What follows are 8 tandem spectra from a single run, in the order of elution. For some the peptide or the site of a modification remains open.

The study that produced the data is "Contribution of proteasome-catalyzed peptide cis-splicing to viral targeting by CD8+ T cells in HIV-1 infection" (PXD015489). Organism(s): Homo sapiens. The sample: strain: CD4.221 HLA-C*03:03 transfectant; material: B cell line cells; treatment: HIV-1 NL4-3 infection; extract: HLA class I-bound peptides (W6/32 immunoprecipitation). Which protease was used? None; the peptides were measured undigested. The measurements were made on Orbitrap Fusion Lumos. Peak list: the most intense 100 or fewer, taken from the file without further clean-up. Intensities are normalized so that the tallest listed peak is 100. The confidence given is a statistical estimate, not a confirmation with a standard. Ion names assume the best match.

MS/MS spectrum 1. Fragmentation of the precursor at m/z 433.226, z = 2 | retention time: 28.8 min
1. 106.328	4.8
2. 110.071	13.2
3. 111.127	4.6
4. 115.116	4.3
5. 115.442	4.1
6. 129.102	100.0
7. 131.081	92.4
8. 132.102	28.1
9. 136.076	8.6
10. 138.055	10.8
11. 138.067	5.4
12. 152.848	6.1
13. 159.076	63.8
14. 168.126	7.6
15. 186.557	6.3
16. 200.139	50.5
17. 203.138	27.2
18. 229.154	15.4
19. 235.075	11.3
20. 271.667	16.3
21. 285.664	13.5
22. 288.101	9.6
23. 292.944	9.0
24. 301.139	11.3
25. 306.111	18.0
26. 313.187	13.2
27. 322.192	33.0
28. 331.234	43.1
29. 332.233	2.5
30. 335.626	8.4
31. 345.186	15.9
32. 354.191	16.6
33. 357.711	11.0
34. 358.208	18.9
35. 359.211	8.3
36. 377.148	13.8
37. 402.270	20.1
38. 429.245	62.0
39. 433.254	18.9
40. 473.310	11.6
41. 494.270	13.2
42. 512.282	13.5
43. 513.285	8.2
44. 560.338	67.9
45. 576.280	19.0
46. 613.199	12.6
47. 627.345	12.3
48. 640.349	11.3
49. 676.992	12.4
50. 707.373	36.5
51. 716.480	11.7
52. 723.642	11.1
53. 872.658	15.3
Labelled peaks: y1 +I 132.102 | y2 +A 203.138 | y3 +K 331.234 | y4 +A 402.270 | y5 +A 473.310 | y6 +S 560.338 | y7 +M[+15.9949] 707.373 | y7^2 354.191 | b2 +SA 159.076 | b3 +M[+15.9949] 306.111 | y6-H2O^2 271.667 | y7-CH4SO^2 322.192 | y7-H2O^2 345.186 | b3-H2O 288.101 | a2 131.081 | int(AK) 200.139 | int(M[+15.9949]S) 235.075 | int(SAAK) 358.208 | int(AM[+15.9949]SA) 377.148 | int(SAAK)+i 359.211
Proposed sequence: SAM[+15.9949]SAAKAI [99%]
Chemical formula: C35H64N10O13S

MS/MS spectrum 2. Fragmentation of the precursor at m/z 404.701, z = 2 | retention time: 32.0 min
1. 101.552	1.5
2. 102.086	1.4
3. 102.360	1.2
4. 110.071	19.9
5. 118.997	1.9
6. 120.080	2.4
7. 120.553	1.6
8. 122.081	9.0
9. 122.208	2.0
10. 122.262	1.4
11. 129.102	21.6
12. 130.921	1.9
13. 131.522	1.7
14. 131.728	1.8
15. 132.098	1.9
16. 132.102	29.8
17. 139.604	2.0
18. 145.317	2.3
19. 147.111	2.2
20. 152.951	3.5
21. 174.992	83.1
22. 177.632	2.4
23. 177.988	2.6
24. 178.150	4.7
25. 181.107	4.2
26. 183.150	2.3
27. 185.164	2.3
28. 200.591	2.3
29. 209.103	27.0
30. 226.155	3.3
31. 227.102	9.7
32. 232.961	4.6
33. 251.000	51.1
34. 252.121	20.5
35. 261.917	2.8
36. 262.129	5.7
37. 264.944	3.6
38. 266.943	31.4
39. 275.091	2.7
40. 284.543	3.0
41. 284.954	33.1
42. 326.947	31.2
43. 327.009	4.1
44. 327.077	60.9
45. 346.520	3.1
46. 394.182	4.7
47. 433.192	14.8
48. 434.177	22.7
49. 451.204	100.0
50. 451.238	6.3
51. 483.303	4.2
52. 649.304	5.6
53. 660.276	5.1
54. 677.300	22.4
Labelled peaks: y1 +L 132.102 | b2 +HA 209.103 | b4 +AN 394.182 | b5 +G 451.204 | b7 +PE 677.300 | b3-H2O 262.129 | b5-H2O 433.192 | b5-NH3 434.177 | b7-NH3 660.276 | a2 181.107 | a7 649.304 | immonium H 110.071
Proposed sequence: HAANGPEL [75%]

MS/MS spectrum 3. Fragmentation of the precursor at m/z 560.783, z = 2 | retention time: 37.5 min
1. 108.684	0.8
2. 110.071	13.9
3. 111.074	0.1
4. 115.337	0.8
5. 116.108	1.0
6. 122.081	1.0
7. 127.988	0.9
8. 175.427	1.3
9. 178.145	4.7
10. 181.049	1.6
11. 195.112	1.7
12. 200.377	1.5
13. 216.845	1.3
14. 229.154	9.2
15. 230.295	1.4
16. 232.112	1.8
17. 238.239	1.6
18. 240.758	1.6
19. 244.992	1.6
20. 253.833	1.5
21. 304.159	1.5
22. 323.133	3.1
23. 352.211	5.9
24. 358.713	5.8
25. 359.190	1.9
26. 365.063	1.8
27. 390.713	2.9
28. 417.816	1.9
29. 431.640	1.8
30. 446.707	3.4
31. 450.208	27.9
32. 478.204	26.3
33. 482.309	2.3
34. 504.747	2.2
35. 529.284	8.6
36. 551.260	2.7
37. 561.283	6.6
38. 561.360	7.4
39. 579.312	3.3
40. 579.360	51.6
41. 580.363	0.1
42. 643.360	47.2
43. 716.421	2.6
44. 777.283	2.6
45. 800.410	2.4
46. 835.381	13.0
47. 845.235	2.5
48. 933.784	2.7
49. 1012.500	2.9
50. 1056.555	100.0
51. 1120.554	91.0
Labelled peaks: no ion series assigned
Proposed sequence: no confident match

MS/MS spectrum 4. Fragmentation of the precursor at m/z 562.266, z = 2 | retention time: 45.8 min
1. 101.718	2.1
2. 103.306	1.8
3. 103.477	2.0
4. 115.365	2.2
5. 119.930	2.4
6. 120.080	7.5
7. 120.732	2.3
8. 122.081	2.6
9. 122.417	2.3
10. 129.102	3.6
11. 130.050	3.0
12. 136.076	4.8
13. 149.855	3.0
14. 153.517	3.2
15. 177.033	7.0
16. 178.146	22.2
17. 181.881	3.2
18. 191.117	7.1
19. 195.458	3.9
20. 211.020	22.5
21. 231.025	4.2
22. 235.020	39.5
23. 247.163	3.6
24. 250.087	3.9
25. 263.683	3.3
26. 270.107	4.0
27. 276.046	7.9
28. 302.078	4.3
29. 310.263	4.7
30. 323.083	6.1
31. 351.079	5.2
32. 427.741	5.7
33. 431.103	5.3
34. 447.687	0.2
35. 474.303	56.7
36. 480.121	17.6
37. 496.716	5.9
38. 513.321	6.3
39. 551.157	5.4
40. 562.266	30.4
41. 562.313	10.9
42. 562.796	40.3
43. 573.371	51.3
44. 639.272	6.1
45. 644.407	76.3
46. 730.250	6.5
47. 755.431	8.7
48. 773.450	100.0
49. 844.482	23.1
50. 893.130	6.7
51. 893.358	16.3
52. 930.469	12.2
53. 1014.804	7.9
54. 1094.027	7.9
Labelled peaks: no ion series assigned
Proposed sequence: none found

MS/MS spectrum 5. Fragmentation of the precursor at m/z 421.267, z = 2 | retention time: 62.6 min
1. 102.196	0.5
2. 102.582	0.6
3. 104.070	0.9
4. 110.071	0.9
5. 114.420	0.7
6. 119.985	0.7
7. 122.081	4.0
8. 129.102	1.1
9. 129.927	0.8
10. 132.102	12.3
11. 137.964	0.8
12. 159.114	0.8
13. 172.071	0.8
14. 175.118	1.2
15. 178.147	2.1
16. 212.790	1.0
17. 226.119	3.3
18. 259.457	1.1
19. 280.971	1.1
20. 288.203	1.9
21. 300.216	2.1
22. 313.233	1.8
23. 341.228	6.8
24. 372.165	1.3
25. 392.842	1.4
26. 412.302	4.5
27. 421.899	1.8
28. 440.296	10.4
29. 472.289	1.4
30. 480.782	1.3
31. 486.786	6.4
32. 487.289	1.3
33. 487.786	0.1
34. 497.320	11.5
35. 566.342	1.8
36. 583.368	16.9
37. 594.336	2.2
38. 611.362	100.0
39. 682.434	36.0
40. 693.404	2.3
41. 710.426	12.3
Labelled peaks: y1 +L 132.102 | b3 +RAI 341.228 | b4 +V 440.296 | b5 +G 497.320 | b6 +N 611.362 | b7 +V 710.426 | b6-NH3 594.336 | b7-NH3 693.404 | a3 313.233 | a4 412.302 | a6 583.368 | a7 682.434 | int(GN) 172.071
Proposed sequence: RAIVGNVL [95%]
Chemical formula: C37H68N12O10

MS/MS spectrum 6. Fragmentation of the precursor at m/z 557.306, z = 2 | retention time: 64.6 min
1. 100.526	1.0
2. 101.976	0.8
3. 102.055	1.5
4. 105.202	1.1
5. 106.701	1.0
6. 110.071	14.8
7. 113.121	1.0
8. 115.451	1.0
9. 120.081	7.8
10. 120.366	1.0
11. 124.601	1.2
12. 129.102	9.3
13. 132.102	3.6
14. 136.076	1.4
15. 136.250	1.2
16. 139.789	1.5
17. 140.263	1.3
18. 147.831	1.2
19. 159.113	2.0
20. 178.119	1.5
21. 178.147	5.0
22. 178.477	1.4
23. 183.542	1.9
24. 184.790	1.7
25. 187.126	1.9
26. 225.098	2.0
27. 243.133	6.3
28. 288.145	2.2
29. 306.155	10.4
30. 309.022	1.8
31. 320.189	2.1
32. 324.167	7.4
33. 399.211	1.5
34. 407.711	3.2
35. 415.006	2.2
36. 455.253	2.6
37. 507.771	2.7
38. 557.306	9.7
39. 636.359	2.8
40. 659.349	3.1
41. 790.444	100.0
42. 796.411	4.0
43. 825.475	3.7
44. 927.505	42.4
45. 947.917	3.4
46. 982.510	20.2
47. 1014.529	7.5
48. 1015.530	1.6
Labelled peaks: y1 +L 132.102 | y6 790.444 | y7 +H 927.505 | y8 +S 1014.529 | y8^2 507.771 | b3 +VSH 324.167 | b8 982.510 | y2-H2O 243.133 | y7-H2O^2 455.253 | b3-H2O 306.155 | a2 159.113 | prec^2 557.306 | int(SH) 225.098 | int(PRYLE) 659.349 | immonium E 102.055 | immonium H 110.071 | immonium Y 136.076 | y8+i 1015.530
Proposed sequence: VSHPRYLEL [90%]
Chemical formula: C51H80N14O14

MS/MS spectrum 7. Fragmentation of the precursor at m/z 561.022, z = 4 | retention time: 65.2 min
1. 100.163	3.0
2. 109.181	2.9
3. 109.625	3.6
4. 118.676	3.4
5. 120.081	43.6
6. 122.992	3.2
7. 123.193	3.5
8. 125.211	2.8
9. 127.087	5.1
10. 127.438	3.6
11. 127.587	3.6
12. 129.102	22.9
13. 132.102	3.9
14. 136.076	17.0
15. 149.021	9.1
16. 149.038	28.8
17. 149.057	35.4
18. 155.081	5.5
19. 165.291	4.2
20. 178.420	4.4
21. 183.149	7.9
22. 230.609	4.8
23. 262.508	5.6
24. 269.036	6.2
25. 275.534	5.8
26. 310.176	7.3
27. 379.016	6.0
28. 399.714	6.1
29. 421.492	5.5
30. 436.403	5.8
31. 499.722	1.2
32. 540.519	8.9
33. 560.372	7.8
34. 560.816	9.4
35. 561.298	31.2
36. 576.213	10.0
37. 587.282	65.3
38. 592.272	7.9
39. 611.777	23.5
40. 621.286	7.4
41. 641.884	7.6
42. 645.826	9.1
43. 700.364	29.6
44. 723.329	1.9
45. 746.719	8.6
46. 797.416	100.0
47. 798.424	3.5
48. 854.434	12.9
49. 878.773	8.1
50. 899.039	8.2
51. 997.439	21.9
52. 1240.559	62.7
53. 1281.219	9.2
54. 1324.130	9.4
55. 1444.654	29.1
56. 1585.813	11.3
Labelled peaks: y2 +YK 310.176 | y4 +YN 587.282 | y5 +I 700.364 | y6 +P 797.416 | y7 +G 854.434 | b9 997.439 | b11^2 +VS 592.272 | b12 +G 1240.559 | b14 +FG 1444.654 | y1-H2O 129.102 | b12-H2O^2 611.777 | int(GP-CO) 127.087 | int(GP) 155.081 | immonium F 120.081 | immonium Y 136.076 | y6+i 798.424
Proposed sequence: KPDVSHGEM[+15.9949]VSGFGPIYNYK [90%]
Chemical formula: C101H149N25O31S

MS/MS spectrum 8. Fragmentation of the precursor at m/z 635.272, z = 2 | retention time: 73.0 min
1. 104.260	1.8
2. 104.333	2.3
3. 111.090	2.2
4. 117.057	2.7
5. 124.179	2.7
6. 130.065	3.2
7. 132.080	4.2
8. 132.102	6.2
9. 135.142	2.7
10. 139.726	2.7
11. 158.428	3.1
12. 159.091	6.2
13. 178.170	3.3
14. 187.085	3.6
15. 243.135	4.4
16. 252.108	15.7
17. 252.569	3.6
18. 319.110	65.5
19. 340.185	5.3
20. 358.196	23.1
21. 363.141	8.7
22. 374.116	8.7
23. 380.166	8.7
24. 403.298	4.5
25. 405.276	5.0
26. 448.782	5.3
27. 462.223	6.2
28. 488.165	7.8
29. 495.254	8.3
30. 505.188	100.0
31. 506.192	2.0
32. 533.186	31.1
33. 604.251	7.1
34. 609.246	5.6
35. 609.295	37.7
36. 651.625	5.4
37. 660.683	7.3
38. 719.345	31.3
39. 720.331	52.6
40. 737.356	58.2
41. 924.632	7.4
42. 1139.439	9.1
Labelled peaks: no ion series assigned
Proposed sequence: unidentified